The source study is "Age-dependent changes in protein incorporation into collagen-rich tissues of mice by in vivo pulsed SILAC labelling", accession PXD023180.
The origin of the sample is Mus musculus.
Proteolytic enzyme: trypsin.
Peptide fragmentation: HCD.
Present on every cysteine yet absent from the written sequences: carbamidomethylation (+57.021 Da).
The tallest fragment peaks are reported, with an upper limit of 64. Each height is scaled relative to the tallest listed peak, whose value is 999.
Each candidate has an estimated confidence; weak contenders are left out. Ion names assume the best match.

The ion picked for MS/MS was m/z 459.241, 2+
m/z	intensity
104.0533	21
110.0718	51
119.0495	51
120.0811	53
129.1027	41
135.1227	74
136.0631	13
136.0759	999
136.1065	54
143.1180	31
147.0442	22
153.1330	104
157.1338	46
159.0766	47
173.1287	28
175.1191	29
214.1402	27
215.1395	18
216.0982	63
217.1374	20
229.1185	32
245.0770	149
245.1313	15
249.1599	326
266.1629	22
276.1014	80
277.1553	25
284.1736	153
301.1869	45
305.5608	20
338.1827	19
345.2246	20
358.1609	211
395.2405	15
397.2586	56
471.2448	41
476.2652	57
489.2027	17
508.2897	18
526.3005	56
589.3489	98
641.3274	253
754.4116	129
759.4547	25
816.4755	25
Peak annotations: y(1) = 153.1330 | y(2) = 284.1736 | y(3) = 397.2586 | y(4) = 526.3005 | y(5) = 641.3274 | y(6) = 754.4116 | b(2) = 277.1553 | y(1)-H2O = 135.1227 | y(1)-NH3 = 136.1065 | y(2)-H2O = 266.1629 | y(4)-H2O = 508.2897 | a(2) = 249.1599 | LM-CO internal = 217.1374 | LD internal = 229.1185 | DE internal = 245.0770 | LM internal = 245.1313 | LDE internal = 358.1609 | LDEL internal = 471.2448 | DELM internal = 489.2027 | immonium M = 104.0533 | immonium Y = 136.0759
Top hit: YLDELMK[Label:13C(6)]
Estimated confidence: very high, 99%
PTMs: a heavy SILAC label on K7
Molecular formula: C35[13C]6H66N8O13S
Calculated mass: 916.4671 Da
Bonds covered: 6 of 6
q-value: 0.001
Neutral mass: 916.467 Da
Stretches of unproven order: none